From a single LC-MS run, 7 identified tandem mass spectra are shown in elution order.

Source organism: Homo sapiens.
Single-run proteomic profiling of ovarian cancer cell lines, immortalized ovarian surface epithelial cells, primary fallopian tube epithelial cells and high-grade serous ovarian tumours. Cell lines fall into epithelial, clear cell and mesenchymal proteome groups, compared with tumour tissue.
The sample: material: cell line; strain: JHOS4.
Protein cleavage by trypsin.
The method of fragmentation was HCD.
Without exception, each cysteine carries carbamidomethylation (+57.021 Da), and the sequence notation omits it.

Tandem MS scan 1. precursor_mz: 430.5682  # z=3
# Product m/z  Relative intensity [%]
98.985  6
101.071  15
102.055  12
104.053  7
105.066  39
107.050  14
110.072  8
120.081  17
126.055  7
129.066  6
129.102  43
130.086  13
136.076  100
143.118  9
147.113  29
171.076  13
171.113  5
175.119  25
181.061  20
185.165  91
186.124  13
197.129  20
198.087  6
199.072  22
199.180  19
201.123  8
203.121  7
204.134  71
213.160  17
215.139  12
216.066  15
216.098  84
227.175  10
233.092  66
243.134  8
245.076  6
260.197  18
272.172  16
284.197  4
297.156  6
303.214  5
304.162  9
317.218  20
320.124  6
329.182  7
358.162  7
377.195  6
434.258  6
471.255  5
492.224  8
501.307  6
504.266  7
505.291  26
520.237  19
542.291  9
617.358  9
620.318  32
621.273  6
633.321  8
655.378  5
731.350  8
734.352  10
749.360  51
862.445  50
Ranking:
1) LVSQIEDAMRK [confident]
Elemental formula: C54H96N16O18S
Monoisotopic mass: 1288.6809 Da
Intensity explained: 34%
Peak identities: a2 = 185.17, y6 = 749.36, y7 = 862.45, y1-H2O = 129.10, y5 = 620.32, y1 = 147.11, y4 = 505.29, b2 = 213.16, Q immonium = 101.07, y1-NH3 = 130.09, E immonium = 102.06, y6-H2O = 731.35, int(SQI) = 329.18, M immonium = 104.05, int(IED) = 358.16, y3 = 434.26, y2 = 303.21

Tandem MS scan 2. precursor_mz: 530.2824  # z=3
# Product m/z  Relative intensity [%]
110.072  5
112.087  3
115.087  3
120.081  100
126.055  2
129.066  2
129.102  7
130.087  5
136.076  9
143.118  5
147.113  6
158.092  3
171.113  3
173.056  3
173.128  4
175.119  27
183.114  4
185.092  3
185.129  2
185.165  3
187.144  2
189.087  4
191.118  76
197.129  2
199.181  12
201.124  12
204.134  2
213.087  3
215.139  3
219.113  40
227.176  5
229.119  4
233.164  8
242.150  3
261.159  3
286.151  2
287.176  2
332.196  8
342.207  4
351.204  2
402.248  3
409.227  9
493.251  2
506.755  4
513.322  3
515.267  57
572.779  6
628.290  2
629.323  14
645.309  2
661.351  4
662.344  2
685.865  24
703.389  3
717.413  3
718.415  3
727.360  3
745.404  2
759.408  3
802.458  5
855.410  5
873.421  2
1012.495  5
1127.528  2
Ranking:
1) AFLLDPDRCVVQR [confident]
Elemental formula: C69H113N21O20S
Monoisotopic mass: 1587.8191 Da
Intensity explained: 78%
Peak identities: F immonium = 120.08, a2 = 191.12, y8^2 = 515.27, b2 = 219.11, y1 = 175.12, y11^2 = 685.87, y10^2 = 629.32, int(LL-CO) = 199.18, int(LD-CO) = 201.12, y6^2 = 409.23, int(FL-CO) = 233.16, b3 = 332.20, y9^2 = 572.78, y8-NH3 = 1012.50, int(LL) = 227.18, y8-NH3^2 = 506.76, int(LD) = 229.12, y5 = 661.35, y1-NH3 = 158.09, int(FL) = 261.16, int(PDRCVV) = 727.36, y3 = 402.25, int(DP) = 213.09, R-NH3 immonium = 112.09, int(DP-CO) = 185.09, y2-NH3 = 286.15, int(PDRCV) = 628.29, y9-NH3 = 1127.53

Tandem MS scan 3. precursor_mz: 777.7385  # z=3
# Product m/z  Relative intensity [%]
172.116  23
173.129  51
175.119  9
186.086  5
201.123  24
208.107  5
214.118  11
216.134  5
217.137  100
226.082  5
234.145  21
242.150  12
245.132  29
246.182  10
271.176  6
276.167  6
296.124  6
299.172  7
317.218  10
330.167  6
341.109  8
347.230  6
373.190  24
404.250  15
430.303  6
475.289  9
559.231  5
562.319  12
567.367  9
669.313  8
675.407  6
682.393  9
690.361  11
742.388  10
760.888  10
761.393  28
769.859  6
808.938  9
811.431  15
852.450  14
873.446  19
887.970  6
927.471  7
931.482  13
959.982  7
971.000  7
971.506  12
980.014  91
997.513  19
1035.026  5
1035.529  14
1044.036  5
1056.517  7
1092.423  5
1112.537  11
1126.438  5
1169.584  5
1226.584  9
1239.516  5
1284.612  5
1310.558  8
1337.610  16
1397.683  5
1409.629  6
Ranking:
1) MIQPSASGSLVGRENELSAGLSK [confident]
Elemental formula: C97H167N29O35S
Monoisotopic mass: 2330.1900 Da
Intensity explained: 58%
Peak identities: a2 = 217.14, y20^2 = 980.01, int(SL-CO) = 173.13, b2 = 245.13, b3 = 373.19, int(SL) = 201.12, y2 = 234.15, y4 = 404.25, y21-NH3^2 = 1035.53, y17^2 = 852.45, y19^2 = 931.48, int(IQ) = 242.15, y20-NH3^2 = 971.51, y6 = 562.32, y5 = 475.29, y16^2 = 808.94, y20-H2O^2 = 971.00, y18^2 = 887.97, y7 = 675.41, y3 = 347.23, int(ELS) = 330.17, y21^2 = 1044.04, y2-H2O = 216.13, y21-H2O^2 = 1035.03

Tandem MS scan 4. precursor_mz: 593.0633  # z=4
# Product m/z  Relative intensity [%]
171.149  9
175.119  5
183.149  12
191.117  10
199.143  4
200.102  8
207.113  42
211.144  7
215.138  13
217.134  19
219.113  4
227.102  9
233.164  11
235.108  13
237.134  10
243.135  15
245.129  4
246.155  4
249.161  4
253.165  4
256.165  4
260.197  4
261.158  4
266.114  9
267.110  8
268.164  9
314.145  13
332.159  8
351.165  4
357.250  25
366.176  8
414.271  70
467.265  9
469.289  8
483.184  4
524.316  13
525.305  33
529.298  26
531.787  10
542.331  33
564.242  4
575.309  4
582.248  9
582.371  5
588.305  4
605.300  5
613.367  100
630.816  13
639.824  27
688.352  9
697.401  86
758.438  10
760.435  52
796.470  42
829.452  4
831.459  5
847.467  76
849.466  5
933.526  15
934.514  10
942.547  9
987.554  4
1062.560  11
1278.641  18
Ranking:
1) IRGAALDVHESEPFSFAQGPLK [confident]
Elemental formula: C107H165N29O32
Monoisotopic mass: 2368.2175 Da
Intensity explained: 81%
Peak identities: y6 = 613.37, b7 = 697.40, y8 = 847.47, y4 = 414.27, y7 = 760.44, b8 = 796.47, int(FS-CO) = 207.11, y5-NH3 = 525.31, y5 = 542.33, b12^2 = 639.82, y3 = 357.25, int(PF-CO) = 217.13, b12 = 1278.64, b9 = 933.53, int(FS) = 235.11, b12-H2O^2 = 630.82, int(PL-CO) = 183.15, b10 = 1062.56, b4-NH3^2 = 191.12, int(VH) = 237.13, b10^2 = 531.79, b9^2 = 467.27, int(EP) = 227.10, int(GPL) = 268.16, b13^2 = 688.35, b5 = 469.29, int(HE) = 267.11, int(PFS) = 332.16, int(VHE) = 366.18, int(AQ) = 200.10, int(PL) = 211.14, b6 = 582.37, y2 = 260.20, int(HESE) = 483.18, b2-NH3 = 253.17, b11^2 = 575.31, int(AAL) = 256.17, int(PF) = 245.13, y8-H2O = 829.45, int(FA) = 219.11

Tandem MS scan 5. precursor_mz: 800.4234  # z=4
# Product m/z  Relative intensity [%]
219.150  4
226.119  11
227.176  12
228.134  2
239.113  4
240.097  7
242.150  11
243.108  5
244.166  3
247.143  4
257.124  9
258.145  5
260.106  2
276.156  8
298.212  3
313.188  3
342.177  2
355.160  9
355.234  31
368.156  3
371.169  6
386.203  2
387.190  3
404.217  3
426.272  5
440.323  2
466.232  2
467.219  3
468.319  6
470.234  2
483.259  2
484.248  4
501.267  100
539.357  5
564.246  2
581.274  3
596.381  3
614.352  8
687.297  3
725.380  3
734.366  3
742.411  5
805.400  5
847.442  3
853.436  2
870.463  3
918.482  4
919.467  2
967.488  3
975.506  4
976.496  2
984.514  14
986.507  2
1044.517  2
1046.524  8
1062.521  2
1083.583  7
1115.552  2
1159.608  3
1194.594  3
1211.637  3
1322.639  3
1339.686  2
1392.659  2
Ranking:
1) LLQIAGISPHGNALGASMQQQVNQQIPQEK [confident]
Elemental formula: C137H228N42O44S
Monoisotopic mass: 3197.6615 Da
Intensity explained: 75%
Peak identities: y4 = 501.27, b3 = 355.23, y8 = 984.51, b2 = 227.18, int(LQ) = 242.15, int(PQ) = 226.12, int(PQE) = 355.16, int(QQ) = 257.12, y5 = 614.35, y2 = 276.16, y9 = 1083.58, b4 = 468.32, int(NQQ) = 371.17, int(NQ) = 243.11, y2-H2O = 258.15, int(LQIA) = 426.27, b5 = 539.36, y6 = 742.41, y10 = 1211.64, y8-NH3 = 967.49, int(QIA) = 313.19, y3-NH3 = 387.19, y3 = 404.22, b6 = 596.38, y7 = 870.46, y6-NH3 = 725.38, y3-H2O = 386.20, a4 = 440.32, int(QQVN) = 470.23, y7-NH3 = 853.44, y11 = 1339.69, y4-H2O = 483.26, int(QV) = 228.13, int(MQ) = 260.11, int(QVN) = 342.18

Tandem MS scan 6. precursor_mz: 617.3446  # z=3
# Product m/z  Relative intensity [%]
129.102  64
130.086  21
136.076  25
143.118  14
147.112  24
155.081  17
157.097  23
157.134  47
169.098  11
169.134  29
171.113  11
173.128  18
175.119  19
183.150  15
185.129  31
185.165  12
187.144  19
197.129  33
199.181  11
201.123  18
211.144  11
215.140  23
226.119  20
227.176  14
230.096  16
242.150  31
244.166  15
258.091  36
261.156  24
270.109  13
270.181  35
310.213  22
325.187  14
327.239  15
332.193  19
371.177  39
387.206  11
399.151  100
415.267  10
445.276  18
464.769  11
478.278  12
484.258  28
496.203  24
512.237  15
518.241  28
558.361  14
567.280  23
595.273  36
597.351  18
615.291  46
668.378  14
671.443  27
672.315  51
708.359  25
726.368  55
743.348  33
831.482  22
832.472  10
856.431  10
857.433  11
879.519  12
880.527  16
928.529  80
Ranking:
1) LTLPN[+0.9840]GEPVPCLLLANK [confident]
Elemental formula: C83H140N20O25S
Monoisotopic mass: 1849.0019 Da
Intensity explained: 49%
Peak identities: int(PN[+0.9840]GE) = 399.15, y8 = 928.53, y1-H2O = 129.10, b7 = 726.37, int(PCL) = 371.18, int(PN[+0.9840]GEPV) = 595.27, b2-H2O = 197.13, int(PCLL) = 484.26, y6 = 671.44, b7-H2O = 708.36, int(PN[+0.9840]GEP) = 496.20, y1 = 147.11, y2 = 261.16, b2 = 215.14, b3-H2O = 310.21, y7 = 831.48, y1-NH3 = 130.09, a2 = 187.14, y3 = 332.19, y4 = 445.28, y5 = 558.36, int(PCLLLA) = 668.38, int(PN[+0.9840]G) = 270.11, y8^2 = 464.77, int(CLL) = 387.21

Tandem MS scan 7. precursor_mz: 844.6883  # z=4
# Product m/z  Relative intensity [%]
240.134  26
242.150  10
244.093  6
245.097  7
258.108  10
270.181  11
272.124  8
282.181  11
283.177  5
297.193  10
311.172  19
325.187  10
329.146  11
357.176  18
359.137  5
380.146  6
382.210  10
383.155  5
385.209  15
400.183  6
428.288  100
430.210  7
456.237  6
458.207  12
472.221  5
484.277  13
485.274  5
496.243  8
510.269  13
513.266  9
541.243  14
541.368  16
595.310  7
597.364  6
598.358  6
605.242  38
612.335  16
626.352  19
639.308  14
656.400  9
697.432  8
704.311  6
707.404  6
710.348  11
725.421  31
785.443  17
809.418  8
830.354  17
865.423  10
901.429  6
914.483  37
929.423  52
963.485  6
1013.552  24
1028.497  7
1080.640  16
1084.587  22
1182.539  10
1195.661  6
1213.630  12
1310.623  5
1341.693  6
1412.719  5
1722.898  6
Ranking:
1) [+42.0106]-IQDVGLVPMGGVMSGAVPAAAAQEAVEEDIPIAK [probable]
Elemental formula: C147H243N37O49S2
Monoisotopic mass: 3374.7102 Da
Intensity explained: 45%
Peak identities: y4 = 428.29, y8 = 914.48, int(PAA) = 240.13, y9 = 1013.55, y10 = 1084.59, int(PAAA) = 311.17, y7 = 785.44, y5 = 541.37, int(DVGL) = 385.21, int(PAAAAQ) = 510.27, y11 = 1213.63, int(VGL) = 270.18, int(PIA) = 282.18, int(AQE) = 329.15, int(PAAAA) = 382.21, int(GAVP) = 325.19, y6 = 656.40, int(DVG) = 272.12, int(QDVG) = 400.18, y17 = 1722.90, y12 = 1341.69, y13 = 1412.72